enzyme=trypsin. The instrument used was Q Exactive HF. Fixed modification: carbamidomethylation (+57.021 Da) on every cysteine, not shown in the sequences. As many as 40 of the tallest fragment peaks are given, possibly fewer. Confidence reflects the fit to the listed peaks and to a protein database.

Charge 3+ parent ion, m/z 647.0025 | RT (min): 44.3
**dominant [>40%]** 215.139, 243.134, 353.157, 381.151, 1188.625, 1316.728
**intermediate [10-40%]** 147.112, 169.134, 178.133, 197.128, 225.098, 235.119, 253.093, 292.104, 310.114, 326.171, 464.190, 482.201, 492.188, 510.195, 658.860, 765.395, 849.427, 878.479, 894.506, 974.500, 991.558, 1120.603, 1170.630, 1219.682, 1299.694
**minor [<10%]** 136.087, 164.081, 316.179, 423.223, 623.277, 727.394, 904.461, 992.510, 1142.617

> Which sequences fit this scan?
1. LEAGDHPVELLARDFEK [99%]

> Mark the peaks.
- y1+, 147.112
- y3+, 423.223
- y6+, 765.395
- y7+, 878.479
- y8+, 991.558
- y9+, 1120.603
- y10+, 1219.682
- y11+, 1316.728
- y11++, 658.860
- y12++, 727.394
- b2+, 243.134
- b6+, 623.277
- y11-NH3+, 1299.694
- y16-H2O++, 904.461
- a2+, 215.139
- int PV-CO, 169.134
- int PV, 197.128
- int DH-CO, 225.098
- int HP, 235.119
- int DH, 253.093
- int GDH, 310.114
- int PVE, 326.171
- int AGDH, 381.151